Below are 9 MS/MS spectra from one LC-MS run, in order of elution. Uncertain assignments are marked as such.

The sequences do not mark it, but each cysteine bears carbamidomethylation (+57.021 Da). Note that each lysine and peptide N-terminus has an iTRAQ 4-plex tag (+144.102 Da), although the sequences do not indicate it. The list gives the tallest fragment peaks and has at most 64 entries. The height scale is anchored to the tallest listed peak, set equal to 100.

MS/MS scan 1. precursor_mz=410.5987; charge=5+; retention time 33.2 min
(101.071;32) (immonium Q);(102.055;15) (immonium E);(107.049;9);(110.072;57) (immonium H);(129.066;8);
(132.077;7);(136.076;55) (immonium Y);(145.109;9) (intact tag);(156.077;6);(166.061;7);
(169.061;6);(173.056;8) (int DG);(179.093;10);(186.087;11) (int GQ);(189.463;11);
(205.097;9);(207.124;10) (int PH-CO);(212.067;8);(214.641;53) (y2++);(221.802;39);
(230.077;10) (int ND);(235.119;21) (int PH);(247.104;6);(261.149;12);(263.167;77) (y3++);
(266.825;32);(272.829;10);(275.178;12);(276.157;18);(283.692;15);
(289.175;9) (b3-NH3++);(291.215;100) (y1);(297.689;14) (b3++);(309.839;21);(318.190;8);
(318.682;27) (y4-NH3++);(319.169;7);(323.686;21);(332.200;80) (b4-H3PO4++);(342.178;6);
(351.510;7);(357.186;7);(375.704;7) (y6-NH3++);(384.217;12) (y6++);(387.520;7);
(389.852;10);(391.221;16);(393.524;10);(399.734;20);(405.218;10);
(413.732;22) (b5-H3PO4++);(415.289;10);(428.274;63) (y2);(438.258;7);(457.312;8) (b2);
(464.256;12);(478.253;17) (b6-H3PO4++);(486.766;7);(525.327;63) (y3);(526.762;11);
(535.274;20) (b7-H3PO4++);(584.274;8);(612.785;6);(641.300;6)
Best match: RRHS[Phospho]YENDGGQPHK (confidence 99%)
Chemical formula: C77[13C]6H130N29[15N]2O28P
Calculated mass: 2047.9581 Da
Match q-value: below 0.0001
Taxon: Mus musculus

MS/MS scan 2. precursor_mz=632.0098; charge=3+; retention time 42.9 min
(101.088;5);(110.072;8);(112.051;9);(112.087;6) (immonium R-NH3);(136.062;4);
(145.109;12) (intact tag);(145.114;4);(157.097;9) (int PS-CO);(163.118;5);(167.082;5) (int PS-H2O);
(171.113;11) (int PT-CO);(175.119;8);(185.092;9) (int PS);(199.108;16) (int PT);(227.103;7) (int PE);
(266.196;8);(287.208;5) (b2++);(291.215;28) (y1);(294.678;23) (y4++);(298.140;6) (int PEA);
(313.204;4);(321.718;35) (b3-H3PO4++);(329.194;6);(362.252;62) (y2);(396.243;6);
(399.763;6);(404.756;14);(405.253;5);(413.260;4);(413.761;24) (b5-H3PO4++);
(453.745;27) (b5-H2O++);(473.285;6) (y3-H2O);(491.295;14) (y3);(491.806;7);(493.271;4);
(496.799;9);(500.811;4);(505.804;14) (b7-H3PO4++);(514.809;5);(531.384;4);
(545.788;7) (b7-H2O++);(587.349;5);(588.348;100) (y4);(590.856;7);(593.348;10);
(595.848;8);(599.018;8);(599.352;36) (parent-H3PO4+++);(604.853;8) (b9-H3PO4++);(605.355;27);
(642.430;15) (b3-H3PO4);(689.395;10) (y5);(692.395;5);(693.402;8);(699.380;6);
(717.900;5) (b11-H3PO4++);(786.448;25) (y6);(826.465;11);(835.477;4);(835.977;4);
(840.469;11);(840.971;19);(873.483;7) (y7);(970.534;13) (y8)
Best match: KRS[Phospho]PSPSPTPEAK (confidence 95%)
Chemical formula: C71[13C]9H137N21[15N]3O26P
Calculated mass: 1893.0086 Da
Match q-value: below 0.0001
Taxon: Mus musculus

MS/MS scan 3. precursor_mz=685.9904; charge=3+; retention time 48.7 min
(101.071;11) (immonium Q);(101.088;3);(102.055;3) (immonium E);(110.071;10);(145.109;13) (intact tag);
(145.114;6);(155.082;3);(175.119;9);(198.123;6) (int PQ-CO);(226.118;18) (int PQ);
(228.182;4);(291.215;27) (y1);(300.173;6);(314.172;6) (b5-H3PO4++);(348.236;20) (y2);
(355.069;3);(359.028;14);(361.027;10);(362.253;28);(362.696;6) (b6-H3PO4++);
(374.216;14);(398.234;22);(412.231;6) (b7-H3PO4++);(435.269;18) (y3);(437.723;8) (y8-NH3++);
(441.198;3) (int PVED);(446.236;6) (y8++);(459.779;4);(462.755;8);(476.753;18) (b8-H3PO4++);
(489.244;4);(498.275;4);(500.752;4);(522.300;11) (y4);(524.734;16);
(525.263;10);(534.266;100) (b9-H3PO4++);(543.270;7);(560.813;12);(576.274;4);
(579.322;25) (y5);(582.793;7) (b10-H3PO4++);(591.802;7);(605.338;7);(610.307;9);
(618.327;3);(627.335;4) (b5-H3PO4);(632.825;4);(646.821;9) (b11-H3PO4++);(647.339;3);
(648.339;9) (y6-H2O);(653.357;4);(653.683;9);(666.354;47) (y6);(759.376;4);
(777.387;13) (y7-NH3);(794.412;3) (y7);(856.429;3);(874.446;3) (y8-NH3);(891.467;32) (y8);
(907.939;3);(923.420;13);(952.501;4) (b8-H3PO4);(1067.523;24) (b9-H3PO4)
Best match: AGS[Phospho]REPVEDPQSGSSGK (confidence 99%)
Chemical formula: C75[13C]6H135N24[15N]2O34P
Calculated mass: 2054.9514 Da
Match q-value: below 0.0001
Taxon: Mus musculus

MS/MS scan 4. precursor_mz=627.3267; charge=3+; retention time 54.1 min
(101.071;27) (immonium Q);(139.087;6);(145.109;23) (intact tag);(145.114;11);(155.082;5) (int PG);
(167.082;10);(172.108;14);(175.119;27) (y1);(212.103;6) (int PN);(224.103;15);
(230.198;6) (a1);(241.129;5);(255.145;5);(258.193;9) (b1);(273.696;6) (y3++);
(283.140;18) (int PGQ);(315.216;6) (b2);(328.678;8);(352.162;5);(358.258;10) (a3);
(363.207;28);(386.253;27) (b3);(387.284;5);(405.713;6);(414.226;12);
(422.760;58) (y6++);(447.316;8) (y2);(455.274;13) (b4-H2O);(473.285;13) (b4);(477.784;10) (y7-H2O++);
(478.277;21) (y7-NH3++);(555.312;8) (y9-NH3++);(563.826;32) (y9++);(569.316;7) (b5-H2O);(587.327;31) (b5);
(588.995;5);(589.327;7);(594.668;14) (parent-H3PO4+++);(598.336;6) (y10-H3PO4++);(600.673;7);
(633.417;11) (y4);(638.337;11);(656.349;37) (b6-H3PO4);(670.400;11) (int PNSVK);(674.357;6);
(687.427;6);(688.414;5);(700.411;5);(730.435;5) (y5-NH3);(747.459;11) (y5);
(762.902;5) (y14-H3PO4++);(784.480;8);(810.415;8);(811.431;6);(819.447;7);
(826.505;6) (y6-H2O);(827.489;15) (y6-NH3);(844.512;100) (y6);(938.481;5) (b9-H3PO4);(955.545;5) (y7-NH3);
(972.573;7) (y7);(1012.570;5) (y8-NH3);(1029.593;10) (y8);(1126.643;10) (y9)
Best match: LGASNS[Phospho]PGQPNSVKR (confidence 99%)
Chemical formula: C70[13C]6H131N24[15N]2O27P
Calculated mass: 1878.9557 Da
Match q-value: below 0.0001
Taxon: Mus musculus

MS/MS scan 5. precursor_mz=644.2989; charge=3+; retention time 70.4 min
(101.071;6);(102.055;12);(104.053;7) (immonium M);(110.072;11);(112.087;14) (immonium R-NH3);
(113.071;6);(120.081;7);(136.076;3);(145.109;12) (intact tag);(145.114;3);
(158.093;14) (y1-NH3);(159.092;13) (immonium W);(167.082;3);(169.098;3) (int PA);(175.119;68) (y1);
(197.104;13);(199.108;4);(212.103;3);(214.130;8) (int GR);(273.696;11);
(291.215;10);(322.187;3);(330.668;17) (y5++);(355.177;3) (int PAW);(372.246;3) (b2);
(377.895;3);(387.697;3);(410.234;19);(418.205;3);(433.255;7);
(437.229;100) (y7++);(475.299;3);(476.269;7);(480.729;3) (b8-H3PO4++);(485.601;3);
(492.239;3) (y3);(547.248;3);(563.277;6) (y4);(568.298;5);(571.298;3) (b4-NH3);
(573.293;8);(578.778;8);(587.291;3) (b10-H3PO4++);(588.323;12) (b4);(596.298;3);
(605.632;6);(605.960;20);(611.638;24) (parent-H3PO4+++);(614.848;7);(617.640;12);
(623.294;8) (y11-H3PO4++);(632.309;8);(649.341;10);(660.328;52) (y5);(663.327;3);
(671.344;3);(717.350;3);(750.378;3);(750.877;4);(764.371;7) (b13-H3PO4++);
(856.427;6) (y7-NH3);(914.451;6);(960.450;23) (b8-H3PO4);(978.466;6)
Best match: ARTDS[Phospho]TSDGRPAWMR (confidence 65%) / ARTDST[Phospho]SDGRPAWMR (confidence 15%) / ARTDSTS[Phospho]DGRPAWMR (confidence 15%)
Taxon: Mus musculus

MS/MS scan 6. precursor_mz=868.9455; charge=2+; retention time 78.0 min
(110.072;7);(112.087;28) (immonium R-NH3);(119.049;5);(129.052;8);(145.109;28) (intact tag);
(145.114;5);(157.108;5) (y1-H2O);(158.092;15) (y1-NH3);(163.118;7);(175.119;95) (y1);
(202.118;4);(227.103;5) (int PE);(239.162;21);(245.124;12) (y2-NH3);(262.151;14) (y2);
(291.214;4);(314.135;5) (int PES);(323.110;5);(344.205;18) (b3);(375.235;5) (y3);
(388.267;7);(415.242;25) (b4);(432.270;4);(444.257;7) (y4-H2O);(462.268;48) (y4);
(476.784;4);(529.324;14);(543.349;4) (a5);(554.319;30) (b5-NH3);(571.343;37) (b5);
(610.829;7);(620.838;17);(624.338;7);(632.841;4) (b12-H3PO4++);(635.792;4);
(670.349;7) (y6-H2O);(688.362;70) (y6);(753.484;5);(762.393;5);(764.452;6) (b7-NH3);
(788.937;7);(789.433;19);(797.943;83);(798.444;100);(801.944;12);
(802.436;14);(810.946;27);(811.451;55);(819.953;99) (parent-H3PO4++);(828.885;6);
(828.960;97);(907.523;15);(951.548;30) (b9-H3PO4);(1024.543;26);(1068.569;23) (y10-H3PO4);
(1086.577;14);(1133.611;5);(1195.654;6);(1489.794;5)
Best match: AAGARPLTS[Phospho]PESLSR (confidence 95%)
Chemical formula: C67[13C]3H122N22[15N]O26P
Calculated mass: 1735.8740 Da
Taxon: Mus musculus

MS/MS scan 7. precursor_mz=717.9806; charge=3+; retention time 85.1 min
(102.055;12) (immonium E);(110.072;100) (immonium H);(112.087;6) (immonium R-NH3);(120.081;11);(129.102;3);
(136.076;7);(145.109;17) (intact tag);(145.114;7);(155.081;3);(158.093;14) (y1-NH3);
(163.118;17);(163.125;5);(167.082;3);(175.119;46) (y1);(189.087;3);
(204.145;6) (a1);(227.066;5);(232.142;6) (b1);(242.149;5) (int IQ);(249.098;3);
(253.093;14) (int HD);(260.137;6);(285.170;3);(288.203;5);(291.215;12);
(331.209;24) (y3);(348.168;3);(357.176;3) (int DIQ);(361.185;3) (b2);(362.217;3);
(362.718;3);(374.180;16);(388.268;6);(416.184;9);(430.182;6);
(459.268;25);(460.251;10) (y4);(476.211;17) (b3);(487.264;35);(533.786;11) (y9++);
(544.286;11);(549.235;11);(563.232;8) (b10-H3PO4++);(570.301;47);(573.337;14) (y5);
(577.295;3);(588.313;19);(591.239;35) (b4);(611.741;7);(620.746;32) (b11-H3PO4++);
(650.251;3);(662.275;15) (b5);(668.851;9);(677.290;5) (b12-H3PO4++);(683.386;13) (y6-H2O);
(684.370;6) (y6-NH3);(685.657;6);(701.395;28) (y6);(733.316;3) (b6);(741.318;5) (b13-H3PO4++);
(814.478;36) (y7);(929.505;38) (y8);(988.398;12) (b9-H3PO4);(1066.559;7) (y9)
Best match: SEDDAAS[Phospho]GEHDIQIEGVR (confidence 99%)
Chemical formula: C81[13C]3H135N25[15N]O38P
Calculated mass: 2150.9239 Da
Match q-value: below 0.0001
Taxon: Mus musculus

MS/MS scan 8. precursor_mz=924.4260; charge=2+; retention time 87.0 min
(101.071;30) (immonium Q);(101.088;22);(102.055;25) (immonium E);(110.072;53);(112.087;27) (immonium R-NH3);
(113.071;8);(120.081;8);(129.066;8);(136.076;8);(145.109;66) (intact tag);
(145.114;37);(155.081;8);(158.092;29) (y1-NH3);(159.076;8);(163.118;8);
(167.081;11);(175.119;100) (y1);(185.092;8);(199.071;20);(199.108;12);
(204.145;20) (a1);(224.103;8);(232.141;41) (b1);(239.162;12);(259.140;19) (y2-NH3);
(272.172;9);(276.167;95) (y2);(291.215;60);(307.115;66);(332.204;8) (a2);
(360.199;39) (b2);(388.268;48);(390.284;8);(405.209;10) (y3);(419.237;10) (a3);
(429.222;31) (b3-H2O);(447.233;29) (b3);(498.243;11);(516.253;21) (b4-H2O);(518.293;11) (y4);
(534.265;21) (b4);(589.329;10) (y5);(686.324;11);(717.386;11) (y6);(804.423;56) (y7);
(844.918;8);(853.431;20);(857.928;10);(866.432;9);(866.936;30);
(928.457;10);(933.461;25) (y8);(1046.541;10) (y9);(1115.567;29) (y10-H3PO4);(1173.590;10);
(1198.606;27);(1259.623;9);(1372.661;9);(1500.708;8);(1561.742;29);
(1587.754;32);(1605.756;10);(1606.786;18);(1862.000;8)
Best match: SQSSTS[Phospho]LESQALETR (confidence 90%) / SQSST[Phospho]SLESQALETR (confidence 10%)
Chemical formula: C68[13C]3H123N21[15N]O33P
Calculated mass: 1846.8432 Da
Taxon: Mus musculus

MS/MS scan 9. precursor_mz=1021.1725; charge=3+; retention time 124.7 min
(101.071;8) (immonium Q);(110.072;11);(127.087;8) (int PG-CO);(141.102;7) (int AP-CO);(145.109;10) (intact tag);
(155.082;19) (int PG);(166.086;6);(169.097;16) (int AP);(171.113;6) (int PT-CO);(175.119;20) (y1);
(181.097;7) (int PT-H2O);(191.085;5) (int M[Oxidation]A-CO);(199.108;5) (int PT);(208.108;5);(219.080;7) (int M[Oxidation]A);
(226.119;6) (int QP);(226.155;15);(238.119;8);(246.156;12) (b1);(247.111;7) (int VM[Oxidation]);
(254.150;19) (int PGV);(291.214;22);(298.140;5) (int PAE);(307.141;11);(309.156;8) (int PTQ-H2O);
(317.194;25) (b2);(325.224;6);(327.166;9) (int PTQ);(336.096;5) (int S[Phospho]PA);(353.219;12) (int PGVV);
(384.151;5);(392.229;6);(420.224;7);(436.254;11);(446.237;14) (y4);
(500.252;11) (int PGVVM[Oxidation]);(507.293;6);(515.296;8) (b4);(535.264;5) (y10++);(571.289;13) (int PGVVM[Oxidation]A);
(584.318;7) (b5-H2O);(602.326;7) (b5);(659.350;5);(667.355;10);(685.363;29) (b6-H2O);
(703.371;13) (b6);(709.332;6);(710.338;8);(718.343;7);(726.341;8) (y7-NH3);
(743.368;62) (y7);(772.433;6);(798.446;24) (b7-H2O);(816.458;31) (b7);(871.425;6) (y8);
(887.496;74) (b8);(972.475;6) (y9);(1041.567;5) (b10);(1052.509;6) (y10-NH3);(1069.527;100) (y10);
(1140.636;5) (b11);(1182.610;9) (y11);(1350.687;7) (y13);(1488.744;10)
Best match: TAPTSTIAPGVVM[Oxidation]ASS[Phospho]PALPTQPAEEAAR (confidence 75%) / TAPTSTIAPGVVM[Oxidation]AS[Phospho]SPALPTQPAEEAAR (confidence 20%)

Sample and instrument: The biological source of the sample is Mus musculus. The study asks how type I interferon (IFN-α) changes protein phosphorylation in the brain. Primary mouse microglia and astrocytes were treated with IFN-α for 0, 5, 15 and 30 min, and cerebella of transgenic GIFN39 mice with brain-targeted IFN-α production were compared with wild-type mice. Conditions were multiplexed with isobaric labels, and peptides were split into phospho-enriched and non-phosphorylated populations with HILIC fractionation. The sample: material: primary astrocytes; extract: singly phosphorylated peptides; fraction: 2. The protease used was trypsin. Spectra from Q Exactive.